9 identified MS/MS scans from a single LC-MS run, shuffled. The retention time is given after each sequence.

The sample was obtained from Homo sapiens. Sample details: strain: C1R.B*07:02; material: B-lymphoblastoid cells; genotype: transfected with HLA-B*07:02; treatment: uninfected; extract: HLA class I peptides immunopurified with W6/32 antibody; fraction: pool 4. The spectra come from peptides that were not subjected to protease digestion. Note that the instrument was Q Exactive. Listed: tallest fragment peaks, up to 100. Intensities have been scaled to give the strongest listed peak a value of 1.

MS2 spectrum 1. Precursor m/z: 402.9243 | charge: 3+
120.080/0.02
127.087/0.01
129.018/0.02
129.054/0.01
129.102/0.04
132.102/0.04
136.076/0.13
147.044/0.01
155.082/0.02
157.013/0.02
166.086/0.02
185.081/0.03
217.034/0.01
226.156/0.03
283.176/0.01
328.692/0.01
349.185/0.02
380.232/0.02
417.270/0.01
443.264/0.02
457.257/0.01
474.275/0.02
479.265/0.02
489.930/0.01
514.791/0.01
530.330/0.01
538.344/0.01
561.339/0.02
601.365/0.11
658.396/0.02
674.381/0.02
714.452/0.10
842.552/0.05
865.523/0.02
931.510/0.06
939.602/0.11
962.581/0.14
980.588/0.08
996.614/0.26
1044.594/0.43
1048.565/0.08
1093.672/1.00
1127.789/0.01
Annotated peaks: 127.087 internal PG-28, 132.102 y1, 155.082 internal PG, 226.156 internal PK, 283.176 internal GPK, 380.232 internal PGPK, 417.270 b8(2+), 530.330 y4, 538.344 b10(2+), 601.365 y5, 714.452 y6, 842.552 y7, 939.602 y8, 996.614 y9, 1093.672 y10
Rank 1: LPGPKIARLEL (very high, 99%)
Retention time: 44.3 min

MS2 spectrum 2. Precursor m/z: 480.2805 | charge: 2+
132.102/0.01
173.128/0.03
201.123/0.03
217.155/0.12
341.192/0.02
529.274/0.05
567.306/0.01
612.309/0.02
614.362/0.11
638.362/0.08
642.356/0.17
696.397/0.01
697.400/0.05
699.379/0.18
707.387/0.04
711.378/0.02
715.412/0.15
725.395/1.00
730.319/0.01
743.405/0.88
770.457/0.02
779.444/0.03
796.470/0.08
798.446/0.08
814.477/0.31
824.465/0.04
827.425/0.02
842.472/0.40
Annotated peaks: 173.128 internal SL-28, 201.123 internal SL, 217.155 y2, 341.192 b3, 529.274 b5, 614.362 a6, 642.356 b6, 715.412 a7, 725.395 b7-18, 743.405 b7, 814.477 a8, 824.465 b8-18, 842.472 b8
Rank 1: SPRTSLTVV (very high, 99%)
Retention time: 32.7 min

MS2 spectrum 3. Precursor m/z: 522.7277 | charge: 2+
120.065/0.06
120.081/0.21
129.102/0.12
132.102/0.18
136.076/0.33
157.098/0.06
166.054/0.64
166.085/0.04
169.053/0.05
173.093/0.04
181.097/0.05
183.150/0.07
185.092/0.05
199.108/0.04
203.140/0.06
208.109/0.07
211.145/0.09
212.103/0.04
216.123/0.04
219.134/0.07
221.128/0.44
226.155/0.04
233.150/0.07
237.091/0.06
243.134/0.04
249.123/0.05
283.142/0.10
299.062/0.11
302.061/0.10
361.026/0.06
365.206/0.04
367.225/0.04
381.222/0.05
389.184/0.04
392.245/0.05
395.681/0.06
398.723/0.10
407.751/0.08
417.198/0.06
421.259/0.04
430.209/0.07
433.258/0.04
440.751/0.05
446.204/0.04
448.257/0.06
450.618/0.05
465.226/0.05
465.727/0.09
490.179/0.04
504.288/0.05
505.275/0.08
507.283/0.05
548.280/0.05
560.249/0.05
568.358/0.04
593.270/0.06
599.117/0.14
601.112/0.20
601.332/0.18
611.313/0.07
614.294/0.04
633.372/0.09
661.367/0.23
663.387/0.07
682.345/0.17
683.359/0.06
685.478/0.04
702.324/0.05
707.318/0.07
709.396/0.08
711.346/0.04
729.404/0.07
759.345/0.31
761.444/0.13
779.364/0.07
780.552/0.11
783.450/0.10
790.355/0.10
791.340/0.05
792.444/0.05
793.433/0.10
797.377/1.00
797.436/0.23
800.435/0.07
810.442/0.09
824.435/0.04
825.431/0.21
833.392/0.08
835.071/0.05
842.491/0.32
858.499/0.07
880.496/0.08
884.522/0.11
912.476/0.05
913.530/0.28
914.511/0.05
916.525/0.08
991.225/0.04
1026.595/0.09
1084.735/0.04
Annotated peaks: 120.081 imm(F), 136.076 imm(Y), 166.054 y1, 173.093 y2-64, 237.091 y2, 430.209 b4, 593.270 b5, 707.318 b6, 790.355 b7-18, 791.340 b7-17
Rank 1: FPNAYNTAM[Oxidation] (very high, 99%)
Retention time: 40.0 min

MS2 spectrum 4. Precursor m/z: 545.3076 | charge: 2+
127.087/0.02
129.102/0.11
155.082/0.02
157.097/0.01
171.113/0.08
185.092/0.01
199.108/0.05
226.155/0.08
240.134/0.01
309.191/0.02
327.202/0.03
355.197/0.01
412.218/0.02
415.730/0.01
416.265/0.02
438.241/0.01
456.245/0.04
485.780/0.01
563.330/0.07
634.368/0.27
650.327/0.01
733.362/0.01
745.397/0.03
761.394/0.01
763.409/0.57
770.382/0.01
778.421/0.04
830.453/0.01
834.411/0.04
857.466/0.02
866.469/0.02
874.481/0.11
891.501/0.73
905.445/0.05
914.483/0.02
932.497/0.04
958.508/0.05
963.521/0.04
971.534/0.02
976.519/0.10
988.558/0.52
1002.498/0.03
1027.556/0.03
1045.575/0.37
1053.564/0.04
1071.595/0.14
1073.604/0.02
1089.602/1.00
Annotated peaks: 171.113 a2, 199.108 b2, 226.155 internal PK, 309.191 b3-18, 327.202 b3, 355.197 internal PKE, 415.730 b7(2+), 416.265 y3, 456.245 b4, 485.780 y8-18(2+), 563.330 y4, 634.368 y5, 745.397 y6-18, 763.409 y6, 830.453 b7, 874.481 y7-17, 891.501 y7, 958.508 b8, 971.534 y8-17, 988.558 y8, 1089.602 precursor
Rank 1: TPKEAFRQL (very high, 99%)
Retention time: 27.2 min

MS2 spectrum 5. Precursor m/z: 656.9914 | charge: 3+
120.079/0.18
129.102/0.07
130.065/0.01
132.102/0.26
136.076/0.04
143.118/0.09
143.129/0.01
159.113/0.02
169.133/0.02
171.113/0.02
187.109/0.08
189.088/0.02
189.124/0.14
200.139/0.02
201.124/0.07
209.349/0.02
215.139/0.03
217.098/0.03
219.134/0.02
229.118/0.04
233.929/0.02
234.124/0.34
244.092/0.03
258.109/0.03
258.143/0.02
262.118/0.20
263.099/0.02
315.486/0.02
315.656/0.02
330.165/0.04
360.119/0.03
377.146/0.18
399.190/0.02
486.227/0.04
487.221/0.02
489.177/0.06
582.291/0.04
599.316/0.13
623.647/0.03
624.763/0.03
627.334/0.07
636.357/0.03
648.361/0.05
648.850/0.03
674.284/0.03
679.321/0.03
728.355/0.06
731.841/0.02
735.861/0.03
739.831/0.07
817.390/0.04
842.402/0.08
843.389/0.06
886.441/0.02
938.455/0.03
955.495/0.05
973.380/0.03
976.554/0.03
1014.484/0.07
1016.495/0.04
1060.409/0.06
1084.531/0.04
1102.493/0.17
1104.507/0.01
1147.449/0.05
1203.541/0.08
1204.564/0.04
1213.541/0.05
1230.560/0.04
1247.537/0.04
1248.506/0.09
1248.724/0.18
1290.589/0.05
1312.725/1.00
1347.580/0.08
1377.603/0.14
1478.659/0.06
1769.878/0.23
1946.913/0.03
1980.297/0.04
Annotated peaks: 120.079 imm(F), 132.102 y1, 136.076 imm(Y), 171.113 y2-18, 189.124 y2, 486.227 b4, 582.291 b5-17, 599.316 b5, 728.355 b6, 735.861 b12(2+), 817.390 b13(2+), 842.402 b7, 938.455 b8-17, 955.495 b8, 1014.484 y8, 1084.531 b9
Rank 1: KNENLENLEEKEYFGI (very high, 99%)
Retention time: 51.3 min

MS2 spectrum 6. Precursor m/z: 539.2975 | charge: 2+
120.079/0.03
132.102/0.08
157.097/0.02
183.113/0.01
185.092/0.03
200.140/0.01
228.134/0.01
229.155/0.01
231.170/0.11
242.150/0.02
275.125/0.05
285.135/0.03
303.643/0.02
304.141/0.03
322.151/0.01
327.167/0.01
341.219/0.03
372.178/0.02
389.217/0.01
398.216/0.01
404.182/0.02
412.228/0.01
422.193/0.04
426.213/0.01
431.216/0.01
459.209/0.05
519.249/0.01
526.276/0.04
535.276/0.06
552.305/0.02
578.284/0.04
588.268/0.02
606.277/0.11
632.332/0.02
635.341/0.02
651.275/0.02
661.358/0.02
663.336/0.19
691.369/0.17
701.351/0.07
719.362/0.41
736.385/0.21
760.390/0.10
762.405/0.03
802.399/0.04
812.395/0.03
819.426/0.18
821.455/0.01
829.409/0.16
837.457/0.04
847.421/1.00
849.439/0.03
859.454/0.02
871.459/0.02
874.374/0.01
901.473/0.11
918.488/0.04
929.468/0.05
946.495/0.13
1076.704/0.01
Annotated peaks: 120.079 imm(F), 132.102 y1, 157.097 a2, 185.092 b2, 200.140 internal QV-28, 228.134 internal QV, 231.170 y2, 242.150 internal LQ, 275.125 internal HH, 285.135 internal HF, 303.643 b5(2+), 304.141 b3-18, 322.151 b3, 341.219 y3-18, 372.178 internal PHH, 389.217 internal FLQ, 398.216 internal HFL, 422.193 internal HHF, 431.216 a4, 459.209 b4, 519.249 internal PHHF, 526.276 internal HFLQ, 535.276 internal HHFL, 578.284 a5, 588.268 b5-18, 606.277 b5, 632.332 internal PHHFL, 691.369 a6, 701.351 b6-18, 719.362 b6, 760.390 internal PHHFLQ, 819.426 a7, 829.409 b7-18, 847.421 b7, 918.488 a8, 929.468 b8-17, 946.495 b8
Rank 1: SPHHFLQVL (very high, 99%)
Retention time: 38.1 min

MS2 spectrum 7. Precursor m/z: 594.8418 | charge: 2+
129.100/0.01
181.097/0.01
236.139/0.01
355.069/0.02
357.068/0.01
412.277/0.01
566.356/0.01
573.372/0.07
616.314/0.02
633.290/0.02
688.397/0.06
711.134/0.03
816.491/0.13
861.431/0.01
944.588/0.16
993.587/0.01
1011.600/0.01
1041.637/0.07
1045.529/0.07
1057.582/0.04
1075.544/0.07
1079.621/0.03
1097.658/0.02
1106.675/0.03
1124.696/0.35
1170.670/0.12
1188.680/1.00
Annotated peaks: 181.097 b2-64, 573.372 y5, 616.314 b5, 688.397 y6, 816.491 y7, 944.588 y8, 993.587 b9-64, 1041.637 y9, 1057.582 b9, 1188.680 precursor
Rank 1: M[Oxidation]PKKDARTLL (very high, 99%)
Retention time: 22.1 min

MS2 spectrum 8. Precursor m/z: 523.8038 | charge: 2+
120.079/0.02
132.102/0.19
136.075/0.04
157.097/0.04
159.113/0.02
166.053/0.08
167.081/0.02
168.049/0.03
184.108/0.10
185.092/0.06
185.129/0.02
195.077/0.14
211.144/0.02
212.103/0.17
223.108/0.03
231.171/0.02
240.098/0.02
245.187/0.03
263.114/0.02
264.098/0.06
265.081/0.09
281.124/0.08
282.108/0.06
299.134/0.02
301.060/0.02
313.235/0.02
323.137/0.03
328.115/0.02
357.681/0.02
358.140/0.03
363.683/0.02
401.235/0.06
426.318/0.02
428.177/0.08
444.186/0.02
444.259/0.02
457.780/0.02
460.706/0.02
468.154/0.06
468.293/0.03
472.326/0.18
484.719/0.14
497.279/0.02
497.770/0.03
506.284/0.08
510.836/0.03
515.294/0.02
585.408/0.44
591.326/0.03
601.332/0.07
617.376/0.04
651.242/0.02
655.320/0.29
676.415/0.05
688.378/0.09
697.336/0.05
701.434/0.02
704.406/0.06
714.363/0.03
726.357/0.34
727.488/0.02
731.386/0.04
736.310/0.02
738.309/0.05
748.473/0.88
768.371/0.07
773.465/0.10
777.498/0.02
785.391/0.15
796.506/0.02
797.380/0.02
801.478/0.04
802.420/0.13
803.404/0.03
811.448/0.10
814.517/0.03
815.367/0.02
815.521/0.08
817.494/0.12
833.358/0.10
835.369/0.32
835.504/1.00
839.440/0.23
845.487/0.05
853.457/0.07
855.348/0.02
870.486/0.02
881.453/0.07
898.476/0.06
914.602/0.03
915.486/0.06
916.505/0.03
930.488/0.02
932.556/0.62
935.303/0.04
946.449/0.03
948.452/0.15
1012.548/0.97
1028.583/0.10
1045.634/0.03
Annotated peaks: 132.102 y1, 136.075 imm(Y), 157.097 internal PS-28, 167.081 internal PS-18, 184.108 a2, 185.092 internal PS, 185.129 internal AI, 195.077 b2-17, 212.103 b2, 245.187 y2, 281.124 b3-18, 282.108 b3-17, 299.134 b3, 357.681 b6-17(2+), 444.186 b4-18, 457.780 y8-18(2+), 472.326 y4, 515.294 precursor-17(2+), 585.408 y5, 688.378 internal PSYIRA, 714.363 b6-17, 731.386 b6, 748.473 y6, 785.391 b7-17, 802.420 b7, 817.494 y7-18, 835.504 y7, 898.476 b8-17, 932.556 y8
Rank 1: NPSYIRAIL (very high, 99%)
Retention time: 48.3 min

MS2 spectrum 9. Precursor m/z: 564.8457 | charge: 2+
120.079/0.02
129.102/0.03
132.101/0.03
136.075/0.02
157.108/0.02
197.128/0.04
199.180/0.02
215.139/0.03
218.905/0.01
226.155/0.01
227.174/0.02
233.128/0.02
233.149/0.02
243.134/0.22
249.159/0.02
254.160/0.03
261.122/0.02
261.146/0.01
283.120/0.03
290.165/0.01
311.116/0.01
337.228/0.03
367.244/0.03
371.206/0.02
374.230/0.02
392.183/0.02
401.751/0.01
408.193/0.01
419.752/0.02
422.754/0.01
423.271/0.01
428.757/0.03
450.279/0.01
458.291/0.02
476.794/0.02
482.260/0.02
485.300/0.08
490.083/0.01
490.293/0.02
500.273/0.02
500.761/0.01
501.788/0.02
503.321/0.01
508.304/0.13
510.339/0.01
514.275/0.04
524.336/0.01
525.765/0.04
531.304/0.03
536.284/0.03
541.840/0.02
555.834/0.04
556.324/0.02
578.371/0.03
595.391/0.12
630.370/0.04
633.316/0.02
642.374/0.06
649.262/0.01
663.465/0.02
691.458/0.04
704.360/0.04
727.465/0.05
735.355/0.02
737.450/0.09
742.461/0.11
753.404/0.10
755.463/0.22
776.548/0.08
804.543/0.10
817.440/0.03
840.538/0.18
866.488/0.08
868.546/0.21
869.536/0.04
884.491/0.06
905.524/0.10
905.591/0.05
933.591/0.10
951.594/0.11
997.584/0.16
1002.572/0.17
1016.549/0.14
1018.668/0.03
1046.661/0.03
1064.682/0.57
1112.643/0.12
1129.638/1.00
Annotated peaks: 132.101 y1, 243.134 y2-18, 254.160 b2, 261.146 y2, 367.244 b3, 374.230 y3, 450.279 b4-64, 490.293 b8-18(2+), 514.275 b4, 555.834 precursor-18(2+), 556.324 precursor-17(2+), 642.374 b5, 691.458 b6-64, 727.465 a6, 737.450 b6-18, 755.463 b6, 804.543 b7-64, 868.546 b7, 933.591 b8-64, 997.584 b8
Rank 1: RPLM[Oxidation]KLLEI (very high, 99%)
Retention time: 40.9 min